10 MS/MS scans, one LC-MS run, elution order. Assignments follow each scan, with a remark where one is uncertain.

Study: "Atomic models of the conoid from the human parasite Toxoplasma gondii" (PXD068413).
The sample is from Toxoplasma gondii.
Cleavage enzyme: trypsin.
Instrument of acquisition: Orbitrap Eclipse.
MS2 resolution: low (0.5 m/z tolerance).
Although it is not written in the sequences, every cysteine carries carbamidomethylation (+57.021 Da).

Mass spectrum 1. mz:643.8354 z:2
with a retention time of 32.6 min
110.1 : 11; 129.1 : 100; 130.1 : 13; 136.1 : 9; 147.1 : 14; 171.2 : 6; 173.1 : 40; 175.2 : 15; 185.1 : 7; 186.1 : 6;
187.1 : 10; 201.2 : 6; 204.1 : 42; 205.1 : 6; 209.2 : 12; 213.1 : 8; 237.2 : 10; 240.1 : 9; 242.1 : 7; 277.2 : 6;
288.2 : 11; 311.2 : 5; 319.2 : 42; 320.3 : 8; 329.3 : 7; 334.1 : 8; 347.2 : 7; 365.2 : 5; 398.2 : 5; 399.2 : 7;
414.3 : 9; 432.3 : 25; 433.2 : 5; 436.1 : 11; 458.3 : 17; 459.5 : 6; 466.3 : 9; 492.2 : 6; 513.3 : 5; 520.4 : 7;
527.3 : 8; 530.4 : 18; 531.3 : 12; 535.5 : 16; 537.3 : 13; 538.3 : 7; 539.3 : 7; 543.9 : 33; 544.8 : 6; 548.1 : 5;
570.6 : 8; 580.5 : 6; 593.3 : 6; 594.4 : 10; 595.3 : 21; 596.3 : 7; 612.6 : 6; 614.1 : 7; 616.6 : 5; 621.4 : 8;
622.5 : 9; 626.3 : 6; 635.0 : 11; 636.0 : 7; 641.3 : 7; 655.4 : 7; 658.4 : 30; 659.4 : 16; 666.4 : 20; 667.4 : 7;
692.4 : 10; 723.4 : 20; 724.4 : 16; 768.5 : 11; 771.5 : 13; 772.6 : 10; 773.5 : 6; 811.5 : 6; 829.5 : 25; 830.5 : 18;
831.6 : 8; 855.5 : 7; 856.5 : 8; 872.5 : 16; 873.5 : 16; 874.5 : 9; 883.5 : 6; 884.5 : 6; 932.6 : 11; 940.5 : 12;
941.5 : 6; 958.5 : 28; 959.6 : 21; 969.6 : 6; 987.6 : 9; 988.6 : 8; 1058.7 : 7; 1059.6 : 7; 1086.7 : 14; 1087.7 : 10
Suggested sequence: SLKEYAYLN[+0.9840]GK - confident, 99%
Precursor error: +0.6 ppm | Matched intensity: 47% | Bonds covered: 9 of 10 | Measured neutral mass: 1285.656 Da
Fragment matches:
147.1  y(1)+ +K
204.1  y(2)+ +G
319.2  y(3)+ +N[+0.9840]
432.3  y(4)+ +L
595.3  y(5)+ +Y
666.4  y(6)+ +A
829.5  y(7)+ +Y
958.5  y(8)+ +E
1086.7  y(9)+ +K
543.9  y(9)++
201.2  b(2)+ +SL
329.3  b(3)+ +K
458.3  b(4)+ +E
621.4  b(5)+ +Y
692.4  b(6)+ +A
855.5  b(7)+ +Y
129.1  y(1)-H2O+
414.3  y(4)-H2O+
311.2  b(3)-H2O+
173.1  a(2)+
593.3  a(5)+
940.5  a(8)+ or y(8)-H2O+
635.0  p-H2O++
136.1  Imm-Y
433.2  y(4)+ M+1
459.5  b(4)+ M+1
596.3  y(5)+ M+1
667.4  y(6)+ M+1
959.6  y(8)+ M+1
1087.7  y(9)+ M+1

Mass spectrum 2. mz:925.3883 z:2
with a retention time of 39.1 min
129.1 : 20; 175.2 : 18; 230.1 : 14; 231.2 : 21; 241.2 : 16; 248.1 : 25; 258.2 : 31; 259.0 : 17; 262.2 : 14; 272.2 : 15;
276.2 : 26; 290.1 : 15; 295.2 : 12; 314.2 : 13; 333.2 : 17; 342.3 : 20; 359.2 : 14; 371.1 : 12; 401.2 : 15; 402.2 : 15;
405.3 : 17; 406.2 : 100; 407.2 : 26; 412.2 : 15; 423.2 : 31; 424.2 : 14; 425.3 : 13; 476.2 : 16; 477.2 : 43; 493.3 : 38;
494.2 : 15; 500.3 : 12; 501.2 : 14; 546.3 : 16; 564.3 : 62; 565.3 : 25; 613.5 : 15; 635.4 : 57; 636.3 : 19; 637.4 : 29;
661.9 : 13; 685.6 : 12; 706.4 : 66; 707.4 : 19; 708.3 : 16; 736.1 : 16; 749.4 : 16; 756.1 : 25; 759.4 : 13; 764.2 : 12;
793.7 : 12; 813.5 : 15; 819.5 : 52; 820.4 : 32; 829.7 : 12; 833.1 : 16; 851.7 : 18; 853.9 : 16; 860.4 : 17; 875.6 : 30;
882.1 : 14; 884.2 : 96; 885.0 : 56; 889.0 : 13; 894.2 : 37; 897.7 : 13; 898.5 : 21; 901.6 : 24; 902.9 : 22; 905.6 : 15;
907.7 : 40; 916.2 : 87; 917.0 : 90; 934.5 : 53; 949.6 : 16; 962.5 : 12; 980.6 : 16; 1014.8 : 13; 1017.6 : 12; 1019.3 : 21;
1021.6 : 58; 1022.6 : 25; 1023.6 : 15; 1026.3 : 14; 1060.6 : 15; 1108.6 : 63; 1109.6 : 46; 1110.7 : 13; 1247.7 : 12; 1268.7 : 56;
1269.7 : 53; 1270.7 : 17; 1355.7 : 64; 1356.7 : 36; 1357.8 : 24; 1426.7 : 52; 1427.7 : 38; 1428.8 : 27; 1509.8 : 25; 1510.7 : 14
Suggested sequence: QFM[+15.9949]ASCSSDLAAACASR via the M+1 peak - confident, 99%
Matched intensity: 50% | Bonds covered: 15 of 16 | Measured neutral mass: 1848.762 Da (M+1 peak)
Fragment matches:
175.2  y(1)+ +R
262.2  y(2)+ +S
333.2  y(3)+ +A
493.3  y(4)+ +C
564.3  y(5)+ +A
635.4  y(6)+ +A
706.4  y(7)+ +A
819.5  y(8)+ +L
934.5  y(9)+ +D
1021.6  y(10)+ +S
1108.6  y(11)+ +S
1268.7  y(12)+ +C
1355.7  y(13)+ +S
1426.7  y(14)+ +A
276.2  b(2)+ +QF
423.2  b(3)+ +M[+15.9949]
494.2  b(4)+ +A
258.2  b(2)-H2O+
405.3  b(3)-H2O+
406.2  b(3)-NH3+
477.2  b(4)-NH3+
248.1  a(2)+
476.2  b(4)-H2O+ or y(4)-NH3+
916.2  p-H2O++
407.2  b(3)-NH3+ M+1
565.3  y(5)+ M+1
636.3  y(6)+ M+1
707.4  y(7)+ M+1
820.4  y(8)+ M+1
1022.6  y(10)+ M+1
1109.6  y(11)+ M+1
1269.7  y(12)+ M+1
1427.7  y(14)+ M+1

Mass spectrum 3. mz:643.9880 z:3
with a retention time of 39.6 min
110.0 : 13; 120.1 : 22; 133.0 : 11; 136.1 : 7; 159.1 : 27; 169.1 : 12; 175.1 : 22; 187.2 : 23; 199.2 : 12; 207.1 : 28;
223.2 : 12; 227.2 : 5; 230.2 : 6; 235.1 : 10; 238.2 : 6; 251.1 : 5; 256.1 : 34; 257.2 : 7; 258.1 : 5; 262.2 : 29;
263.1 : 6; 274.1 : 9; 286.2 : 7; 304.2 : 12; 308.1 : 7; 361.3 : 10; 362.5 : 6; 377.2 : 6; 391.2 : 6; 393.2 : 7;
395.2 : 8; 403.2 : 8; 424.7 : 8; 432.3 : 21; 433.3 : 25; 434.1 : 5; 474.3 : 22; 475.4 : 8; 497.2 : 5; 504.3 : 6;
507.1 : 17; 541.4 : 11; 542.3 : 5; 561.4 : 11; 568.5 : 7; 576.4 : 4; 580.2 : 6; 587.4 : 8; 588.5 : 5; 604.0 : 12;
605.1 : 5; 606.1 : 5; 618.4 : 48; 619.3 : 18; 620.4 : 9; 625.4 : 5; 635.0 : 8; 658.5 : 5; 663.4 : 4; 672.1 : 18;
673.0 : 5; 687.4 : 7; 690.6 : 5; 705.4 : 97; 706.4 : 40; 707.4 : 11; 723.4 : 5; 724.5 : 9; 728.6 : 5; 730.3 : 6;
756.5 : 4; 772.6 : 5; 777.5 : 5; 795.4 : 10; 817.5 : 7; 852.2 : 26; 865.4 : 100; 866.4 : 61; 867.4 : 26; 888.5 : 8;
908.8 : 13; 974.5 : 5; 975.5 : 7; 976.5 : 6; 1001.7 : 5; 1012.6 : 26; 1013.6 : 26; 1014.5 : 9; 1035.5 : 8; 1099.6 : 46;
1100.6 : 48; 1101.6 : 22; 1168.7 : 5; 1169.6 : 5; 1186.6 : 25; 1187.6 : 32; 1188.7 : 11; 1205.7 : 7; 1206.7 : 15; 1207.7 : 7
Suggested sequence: LLDEDHPSQVAHLPDSR via the M+1 peak - confident, 99%
Matched intensity: 30% | Bonds covered: 11 of 16 | Measured neutral mass: 1928.942 Da (M+1 peak)
Fragment matches:
175.1  y(1)+ +R
262.2  y(2)+ +S
377.2  y(3)+ +D
474.3  y(4)+ +P
587.4  y(5)+ +L
724.5  y(6)+ +H
795.4  y(7)+ +A
1206.7  y(11)+
604.0  y(11)++
852.2  y(15)++
908.8  y(16)++ +L
227.2  b(2)+ +LL
723.4  b(6)+
1035.5  b(9)+ +PSQ
1205.7  b(11)+ +VA
672.1  b(12)++ +H
728.6  b(13)++ +L
705.4  b(6)-H2O+
1187.6  b(11)-H2O+
199.2  a(2)+
110.0  Imm-H
475.4  y(4)+ M+1
706.4  b(6)-H2O+ M+1
1188.7  b(11)-H2O+ M+1
1207.7  y(11)+ M+1

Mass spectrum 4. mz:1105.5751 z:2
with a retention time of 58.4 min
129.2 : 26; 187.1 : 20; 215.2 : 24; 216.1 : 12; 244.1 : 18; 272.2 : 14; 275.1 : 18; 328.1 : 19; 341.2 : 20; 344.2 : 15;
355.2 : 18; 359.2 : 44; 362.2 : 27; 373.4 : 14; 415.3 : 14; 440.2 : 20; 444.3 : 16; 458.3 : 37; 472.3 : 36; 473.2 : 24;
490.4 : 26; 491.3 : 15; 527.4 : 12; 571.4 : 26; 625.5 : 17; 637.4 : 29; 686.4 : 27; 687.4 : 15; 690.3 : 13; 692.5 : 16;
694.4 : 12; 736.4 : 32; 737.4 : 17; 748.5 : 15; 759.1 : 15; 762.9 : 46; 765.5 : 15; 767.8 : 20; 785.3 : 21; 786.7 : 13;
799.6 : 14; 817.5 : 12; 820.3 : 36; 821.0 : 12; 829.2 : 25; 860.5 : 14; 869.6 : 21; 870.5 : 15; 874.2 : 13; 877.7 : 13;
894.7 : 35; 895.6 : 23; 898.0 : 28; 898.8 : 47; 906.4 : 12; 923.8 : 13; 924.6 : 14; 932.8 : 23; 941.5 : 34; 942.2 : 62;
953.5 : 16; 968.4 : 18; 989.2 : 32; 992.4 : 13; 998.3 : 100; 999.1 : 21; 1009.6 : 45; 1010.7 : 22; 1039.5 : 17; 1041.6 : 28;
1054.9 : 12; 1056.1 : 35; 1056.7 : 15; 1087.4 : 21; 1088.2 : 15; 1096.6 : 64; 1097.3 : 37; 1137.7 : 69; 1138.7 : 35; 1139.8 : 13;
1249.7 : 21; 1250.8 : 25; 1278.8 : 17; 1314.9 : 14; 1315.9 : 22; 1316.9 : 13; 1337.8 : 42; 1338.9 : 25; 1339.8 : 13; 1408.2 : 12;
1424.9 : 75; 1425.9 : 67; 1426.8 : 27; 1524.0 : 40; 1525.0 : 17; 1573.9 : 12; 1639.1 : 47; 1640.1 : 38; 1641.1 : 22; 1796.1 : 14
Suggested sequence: VDISGVDVSSIKDEQFGASKK via the M+1 peak - confident, 99%
Matched intensity: 53% | Bonds covered: 17 of 20 | Measured neutral mass: 2209.136 Da (M+1 peak)
Fragment matches:
275.1  y(2)+ +KK
362.2  y(3)+ +S
490.4  y(5)+ +GA
637.4  y(6)+ +F
765.5  y(7)+ +Q
894.7  y(8)+ +E
1009.6  y(9)+ +D
1137.7  y(10)+ +K
1250.8  y(11)+ +I
1337.8  y(12)+ +S
1424.9  y(13)+ +S
1524.0  y(14)+ +V
762.9  y(14)++
1639.1  y(15)+ +D
820.3  y(15)++
869.6  y(16)++ +V
998.3  y(19)++ +ISG
215.2  b(2)+ +VD
328.1  b(3)+ +I
415.3  b(4)+ +S
472.3  b(5)+ +G
571.4  b(6)+ +V
686.4  b(7)+ +D
785.3  b(8)+ +V
1315.9  b(13)+
129.2  y(1)-H2O+
748.5  y(7)-NH3+
187.1  a(2)+
444.3  a(5)+
941.5  y(18)++ or b(10)-H2O+
1096.6  p-H2O++
687.4  b(7)+ M+1
895.6  y(8)+ M+1
1010.7  y(9)+ M+1
1138.7  y(10)+ M+1
1316.9  b(13)+ M+1
1338.9  y(12)+ M+1
1425.9  y(13)+ M+1
1525.0  y(14)+ M+1
1640.1  y(15)+ M+1

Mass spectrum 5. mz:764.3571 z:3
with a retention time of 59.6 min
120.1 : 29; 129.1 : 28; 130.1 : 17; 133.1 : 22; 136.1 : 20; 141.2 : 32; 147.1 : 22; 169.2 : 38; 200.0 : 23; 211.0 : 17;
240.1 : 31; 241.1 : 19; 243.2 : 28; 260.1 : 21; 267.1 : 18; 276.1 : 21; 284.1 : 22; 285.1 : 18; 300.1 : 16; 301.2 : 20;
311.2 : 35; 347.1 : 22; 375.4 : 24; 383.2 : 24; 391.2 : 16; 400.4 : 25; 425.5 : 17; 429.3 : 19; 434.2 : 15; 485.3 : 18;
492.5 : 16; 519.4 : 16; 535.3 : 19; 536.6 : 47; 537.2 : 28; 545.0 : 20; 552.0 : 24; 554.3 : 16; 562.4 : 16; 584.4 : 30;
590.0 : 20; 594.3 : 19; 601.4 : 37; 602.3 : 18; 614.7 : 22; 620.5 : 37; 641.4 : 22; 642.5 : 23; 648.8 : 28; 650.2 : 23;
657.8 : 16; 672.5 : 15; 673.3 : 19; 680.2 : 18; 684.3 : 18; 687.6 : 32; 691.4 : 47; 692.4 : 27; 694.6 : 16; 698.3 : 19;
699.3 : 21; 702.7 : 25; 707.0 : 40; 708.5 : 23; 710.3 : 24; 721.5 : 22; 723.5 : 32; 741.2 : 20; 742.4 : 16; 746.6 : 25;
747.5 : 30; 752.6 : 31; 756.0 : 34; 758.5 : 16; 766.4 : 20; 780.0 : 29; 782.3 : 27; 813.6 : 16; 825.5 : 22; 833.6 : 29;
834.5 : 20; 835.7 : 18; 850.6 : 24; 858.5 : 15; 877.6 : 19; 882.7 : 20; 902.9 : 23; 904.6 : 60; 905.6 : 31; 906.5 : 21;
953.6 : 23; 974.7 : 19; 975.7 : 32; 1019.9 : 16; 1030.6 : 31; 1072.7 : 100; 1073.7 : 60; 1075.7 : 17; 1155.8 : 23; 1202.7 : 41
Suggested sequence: QVFCYTCSATPAAAAATTAAEK via the M+1 peak - confident, 99%
Matched intensity: 24% | Bonds covered: 11 of 21 | Measured neutral mass: 2290.049 Da (M+1 peak)
Fragment matches:
147.1  y(1)+ +K
276.1  y(2)+ +E
519.4  y(5)+ +TAA
620.5  y(6)+ +T
691.4  y(7)+ +A
833.6  y(9)+ +AA
904.6  y(10)+ +A
975.7  y(11)+ +A
746.6  y(16)++
375.4  b(3)+ +QVF
535.3  b(4)+ +C
756.0  b(14)-H2O++
877.6  b(17)-H2O++
1072.7  y(12)+ or b(21)++
120.1  Imm-F
136.1  Imm-Y
692.4  y(7)+ M+1
834.5  y(9)+ M+1
905.6  y(10)+ M+1

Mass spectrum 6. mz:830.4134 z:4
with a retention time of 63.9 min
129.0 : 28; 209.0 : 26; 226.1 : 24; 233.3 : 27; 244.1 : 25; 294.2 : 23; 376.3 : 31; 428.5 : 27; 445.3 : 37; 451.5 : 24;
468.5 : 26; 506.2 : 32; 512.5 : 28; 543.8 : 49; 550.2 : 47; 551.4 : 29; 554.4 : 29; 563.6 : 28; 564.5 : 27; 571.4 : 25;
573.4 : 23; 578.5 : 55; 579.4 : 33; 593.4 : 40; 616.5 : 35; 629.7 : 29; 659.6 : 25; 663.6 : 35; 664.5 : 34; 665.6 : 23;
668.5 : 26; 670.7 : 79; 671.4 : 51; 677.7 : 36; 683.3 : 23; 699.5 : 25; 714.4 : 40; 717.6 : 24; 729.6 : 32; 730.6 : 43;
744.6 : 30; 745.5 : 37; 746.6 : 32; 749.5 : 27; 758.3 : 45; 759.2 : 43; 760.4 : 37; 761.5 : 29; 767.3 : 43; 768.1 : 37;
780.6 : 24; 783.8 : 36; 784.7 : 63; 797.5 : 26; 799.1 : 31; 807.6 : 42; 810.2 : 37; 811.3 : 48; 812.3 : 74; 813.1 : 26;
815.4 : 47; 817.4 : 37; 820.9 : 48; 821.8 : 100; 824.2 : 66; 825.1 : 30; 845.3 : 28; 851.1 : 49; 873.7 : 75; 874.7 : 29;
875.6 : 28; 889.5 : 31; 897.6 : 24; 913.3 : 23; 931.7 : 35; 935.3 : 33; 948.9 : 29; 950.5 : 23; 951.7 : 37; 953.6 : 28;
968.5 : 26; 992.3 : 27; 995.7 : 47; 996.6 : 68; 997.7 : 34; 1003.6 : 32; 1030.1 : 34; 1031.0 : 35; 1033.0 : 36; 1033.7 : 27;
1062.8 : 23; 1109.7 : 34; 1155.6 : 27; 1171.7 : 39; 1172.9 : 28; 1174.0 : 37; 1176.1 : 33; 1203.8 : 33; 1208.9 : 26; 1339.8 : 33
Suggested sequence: HAIISAPAKDETTPTLVVGVNAEQDYESSM[+15.9949]K via the M+1 peak - confident, 98%
Matched intensity: 15% | Bonds covered: 10 of 30 | Measured neutral mass: 3317.624 Da (M+1 peak)
Fragment matches:
1003.6  y(8)+
209.0  b(2)+ +HA
593.4  b(6)+
889.5  b(9)+ +PAK
445.3  b(9)++
668.5  b(13)++
767.3  b(15)++ +PT
824.2  b(16)++ +L
873.7  b(17)++ +V
951.7  b(19)++ +VG
729.6  b(22)+++ +VNA
1033.7  y(19)-H2O++
294.2  y(2)+ or a(3)+
992.3  y(18)++ or b(20)-H2O++

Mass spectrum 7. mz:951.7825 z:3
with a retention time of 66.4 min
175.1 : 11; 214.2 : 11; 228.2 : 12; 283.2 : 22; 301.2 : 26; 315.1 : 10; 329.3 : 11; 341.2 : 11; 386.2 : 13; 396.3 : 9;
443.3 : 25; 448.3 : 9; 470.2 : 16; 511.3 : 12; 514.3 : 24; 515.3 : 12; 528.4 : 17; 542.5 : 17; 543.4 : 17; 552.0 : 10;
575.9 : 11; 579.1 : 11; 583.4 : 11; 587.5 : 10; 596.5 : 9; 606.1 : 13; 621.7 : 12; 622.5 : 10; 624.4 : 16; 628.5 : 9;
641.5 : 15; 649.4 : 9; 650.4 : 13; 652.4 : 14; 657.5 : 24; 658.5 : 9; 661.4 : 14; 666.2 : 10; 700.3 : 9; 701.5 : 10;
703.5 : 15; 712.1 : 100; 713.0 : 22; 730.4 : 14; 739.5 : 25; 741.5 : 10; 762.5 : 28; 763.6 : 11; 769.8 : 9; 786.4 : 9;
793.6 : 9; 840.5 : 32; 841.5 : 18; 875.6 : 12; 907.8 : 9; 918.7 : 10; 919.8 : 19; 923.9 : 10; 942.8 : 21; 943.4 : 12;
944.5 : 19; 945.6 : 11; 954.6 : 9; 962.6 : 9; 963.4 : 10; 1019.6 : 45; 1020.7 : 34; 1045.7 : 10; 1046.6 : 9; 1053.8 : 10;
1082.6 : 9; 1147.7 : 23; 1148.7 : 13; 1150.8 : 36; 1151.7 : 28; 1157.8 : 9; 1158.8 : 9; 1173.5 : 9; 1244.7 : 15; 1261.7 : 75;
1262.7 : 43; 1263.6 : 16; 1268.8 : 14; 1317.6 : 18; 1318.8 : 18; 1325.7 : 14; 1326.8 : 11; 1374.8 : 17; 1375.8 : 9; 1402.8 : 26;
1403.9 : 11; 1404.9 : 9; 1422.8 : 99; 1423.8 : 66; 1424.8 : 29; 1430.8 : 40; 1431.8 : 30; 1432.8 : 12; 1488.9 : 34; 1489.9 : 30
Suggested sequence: EDDRNVSGATGASGLPGGEEITSGFATTR via the M+1 peak - confident, 98%
Matched intensity: 31% | Bonds covered: 13 of 28 | Measured neutral mass: 2852.326 Da (M+1 peak)
Fragment matches:
175.1  y(1)+ +R
448.3  y(4)+ +ATT
652.4  y(6)+ +GF
739.5  y(7)+ +S
840.5  y(8)+ +T
1082.6  y(10)+ +EI
1268.8  y(12)+ +GE
1325.7  y(13)+ +G
1422.8  y(14)+ +P
712.1  y(14)++
944.5  b(9)+
552.0  b(11)++ +TG
1173.5  b(12)+ +A
587.5  b(12)++
1317.6  b(14)+ +SG
1430.8  b(15)+ +L
841.5  y(8)+ M+1
945.6  b(9)+ M+1
1318.8  b(14)+ M+1
1326.8  y(13)+ M+1
1423.8  y(14)+ M+1
1431.8  b(15)+ M+1

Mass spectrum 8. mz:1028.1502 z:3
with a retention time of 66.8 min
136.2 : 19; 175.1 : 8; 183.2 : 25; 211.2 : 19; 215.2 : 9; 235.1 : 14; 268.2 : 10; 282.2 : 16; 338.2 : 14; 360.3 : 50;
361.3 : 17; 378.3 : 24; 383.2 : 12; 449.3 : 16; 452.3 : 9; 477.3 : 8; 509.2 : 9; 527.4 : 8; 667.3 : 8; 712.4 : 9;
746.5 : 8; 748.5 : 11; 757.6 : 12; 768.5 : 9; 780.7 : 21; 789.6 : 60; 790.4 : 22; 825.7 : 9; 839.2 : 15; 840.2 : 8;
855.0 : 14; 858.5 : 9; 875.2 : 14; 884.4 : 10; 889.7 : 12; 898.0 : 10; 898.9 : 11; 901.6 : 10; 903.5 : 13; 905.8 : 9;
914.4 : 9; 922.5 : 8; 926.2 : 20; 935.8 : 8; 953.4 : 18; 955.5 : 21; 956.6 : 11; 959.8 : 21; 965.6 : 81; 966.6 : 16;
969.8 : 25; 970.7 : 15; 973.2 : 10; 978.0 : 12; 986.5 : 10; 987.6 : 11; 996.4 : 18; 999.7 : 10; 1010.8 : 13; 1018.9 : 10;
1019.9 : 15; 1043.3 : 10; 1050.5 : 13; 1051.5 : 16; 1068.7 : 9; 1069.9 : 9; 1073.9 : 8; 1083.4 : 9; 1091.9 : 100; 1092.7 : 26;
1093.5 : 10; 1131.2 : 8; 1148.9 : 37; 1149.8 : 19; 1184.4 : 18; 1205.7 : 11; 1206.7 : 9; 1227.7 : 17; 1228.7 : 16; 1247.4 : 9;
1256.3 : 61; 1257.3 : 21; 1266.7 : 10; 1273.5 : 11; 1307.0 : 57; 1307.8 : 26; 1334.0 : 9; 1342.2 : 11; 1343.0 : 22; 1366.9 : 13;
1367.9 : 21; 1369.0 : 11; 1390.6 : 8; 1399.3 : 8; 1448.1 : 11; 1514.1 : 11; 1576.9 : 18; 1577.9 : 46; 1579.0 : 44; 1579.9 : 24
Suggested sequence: STPLATGSANPFSGGSASASQHLCGTVAEYR via the M+1 peak - possible, 45% / STPLATGSAN[+0.9840]PFSGGSASASQHLCGTVAEYR - unlikely, 35% / STPLATGSANPFSGGSASASQ[+0.9840]HLCGTVAEYR - unlikely, 15%
Deamidation and a 13C precursor both add about 1 Da.
Measured neutral mass: 3081.429 Da (M+1 peak)
Fragment matches (best match):
175.1  y(1)+ +R
338.2  y(2)+ +Y
955.5  y(8)+
1205.7  y(10)+ +HL
667.3  y(11)++ +Q
746.5  y(13)++ +AS
825.7  y(15)++ +AS
926.2  y(18)++ +GGS
969.8  y(19)++ +S
1043.3  y(20)++ +F
1091.9  y(21)++ +P
1148.9  y(22)++ +N
1184.4  y(23)++ +A
1227.7  y(24)++ +S
1256.3  y(25)++ +G
1307.0  y(26)++ +T
1342.2  y(27)++ +A
965.6  y(29)+++ +PL
875.2  b(20)++
1050.5  y(9)-H2O+
1051.5  y(9)-NH3+
1390.6  y(28)-NH3++
268.2  b(3)-H2O+
452.3  b(5)-H2O+
789.6  y(23)+++ or y(14)++
136.2  Imm-Y
956.6  y(8)+ M+1
1206.7  y(10)+ M+1

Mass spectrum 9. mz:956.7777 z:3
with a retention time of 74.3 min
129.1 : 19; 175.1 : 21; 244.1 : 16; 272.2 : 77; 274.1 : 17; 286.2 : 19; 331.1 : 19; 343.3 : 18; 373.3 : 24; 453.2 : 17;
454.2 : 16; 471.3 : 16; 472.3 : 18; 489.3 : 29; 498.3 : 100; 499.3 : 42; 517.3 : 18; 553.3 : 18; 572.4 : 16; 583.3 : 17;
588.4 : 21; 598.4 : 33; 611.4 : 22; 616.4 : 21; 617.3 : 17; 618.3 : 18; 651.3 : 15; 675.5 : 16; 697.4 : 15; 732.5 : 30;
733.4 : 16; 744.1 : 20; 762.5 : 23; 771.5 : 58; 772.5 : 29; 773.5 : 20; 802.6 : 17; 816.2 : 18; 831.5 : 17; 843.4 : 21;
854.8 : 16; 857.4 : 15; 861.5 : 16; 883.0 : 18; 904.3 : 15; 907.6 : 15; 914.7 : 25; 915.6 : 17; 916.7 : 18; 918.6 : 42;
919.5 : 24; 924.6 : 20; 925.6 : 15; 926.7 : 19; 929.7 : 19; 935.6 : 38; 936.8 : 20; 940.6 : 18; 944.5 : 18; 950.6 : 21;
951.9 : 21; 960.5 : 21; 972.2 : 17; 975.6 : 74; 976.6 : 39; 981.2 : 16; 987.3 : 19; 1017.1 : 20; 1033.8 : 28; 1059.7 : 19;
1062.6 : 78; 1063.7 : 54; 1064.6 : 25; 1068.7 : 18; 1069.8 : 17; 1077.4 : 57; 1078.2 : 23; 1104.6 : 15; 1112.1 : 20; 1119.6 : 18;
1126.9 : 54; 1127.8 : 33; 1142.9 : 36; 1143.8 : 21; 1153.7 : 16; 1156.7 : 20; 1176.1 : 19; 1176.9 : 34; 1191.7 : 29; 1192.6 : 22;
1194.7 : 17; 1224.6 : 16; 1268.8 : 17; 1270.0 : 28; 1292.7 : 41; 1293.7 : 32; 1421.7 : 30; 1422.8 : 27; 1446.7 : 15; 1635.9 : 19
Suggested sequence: GGESWVVSSSQKDVETESGFCLPEPR via the M+1 peak - confident, 99%
Matched intensity: 48% | Bonds covered: 19 of 25 | Measured neutral mass: 2867.311 Da (M+1 peak)
Fragment matches:
175.1  y(1)+ +R
272.2  y(2)+ +P
498.3  y(4)+ +PE
611.4  y(5)+ +L
771.5  y(6)+ +C
918.6  y(7)+ +F
975.6  y(8)+ +G
1062.6  y(9)+ +S
1191.7  y(10)+ +E
1292.7  y(11)+ +T
1421.7  y(12)+ +E
1635.9  y(14)+ +DV
1033.8  y(18)++
1077.4  y(19)++ +S
1126.9  y(20)++ +V
1176.1  y(21)++ +V
244.1  b(3)+ +GGE
331.1  b(4)+ +S
517.3  b(5)+ +W
616.4  b(6)+ +V
802.6  b(8)+ +VS
1104.6  b(11)+ +SSQ
1446.7  b(14)+ +KDV
598.4  b(6)-H2O+
697.4  b(7)-H2O+
950.6  p-H2O+++
499.3  y(4)+ M+1
772.5  y(6)+ M+1
919.5  y(7)+ M+1
976.6  y(8)+ M+1
1063.7  y(9)+ M+1
1192.6  y(10)+ M+1
1293.7  y(11)+ M+1
1422.8  y(12)+ M+1

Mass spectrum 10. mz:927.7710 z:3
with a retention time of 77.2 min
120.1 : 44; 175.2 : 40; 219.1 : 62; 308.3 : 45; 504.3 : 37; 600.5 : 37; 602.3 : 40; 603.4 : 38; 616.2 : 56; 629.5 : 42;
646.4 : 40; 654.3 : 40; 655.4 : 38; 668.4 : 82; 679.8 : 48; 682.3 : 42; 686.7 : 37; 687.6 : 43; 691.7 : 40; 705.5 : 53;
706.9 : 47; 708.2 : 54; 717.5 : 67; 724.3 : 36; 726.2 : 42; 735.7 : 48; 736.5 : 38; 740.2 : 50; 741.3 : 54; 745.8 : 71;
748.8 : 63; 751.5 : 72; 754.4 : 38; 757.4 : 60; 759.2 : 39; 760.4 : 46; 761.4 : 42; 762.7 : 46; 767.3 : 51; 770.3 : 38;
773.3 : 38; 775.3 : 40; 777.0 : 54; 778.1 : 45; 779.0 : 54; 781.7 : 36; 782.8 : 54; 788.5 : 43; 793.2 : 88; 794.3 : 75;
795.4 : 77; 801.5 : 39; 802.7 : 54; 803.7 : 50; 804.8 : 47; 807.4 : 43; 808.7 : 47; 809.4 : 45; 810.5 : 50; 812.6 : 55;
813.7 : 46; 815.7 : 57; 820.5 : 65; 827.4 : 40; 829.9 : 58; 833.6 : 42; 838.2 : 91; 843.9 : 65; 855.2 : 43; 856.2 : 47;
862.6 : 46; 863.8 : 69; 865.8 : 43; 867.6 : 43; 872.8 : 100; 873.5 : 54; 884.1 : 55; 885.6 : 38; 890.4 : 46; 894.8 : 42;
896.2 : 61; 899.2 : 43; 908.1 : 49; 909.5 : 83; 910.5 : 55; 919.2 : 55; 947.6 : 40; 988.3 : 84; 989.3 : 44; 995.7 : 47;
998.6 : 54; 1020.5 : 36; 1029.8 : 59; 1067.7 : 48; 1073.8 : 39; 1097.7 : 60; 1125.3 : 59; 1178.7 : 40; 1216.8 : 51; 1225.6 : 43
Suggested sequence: FALSDNGTTEASGGFEVVCAVHENIR via the M+1 peak - probable, 95%
Matched intensity: 9% | Bonds covered: 7 of 25 | Measured neutral mass: 2780.291 Da (M+1 peak)
Fragment matches:
175.2  y(1)+ +R
668.4  y(5)+
998.6  y(8)+ +CAV
1097.7  y(9)+ +V
988.3  y(18)++
219.1  b(2)+ +FA
705.5  b(7)+
120.1  Imm-F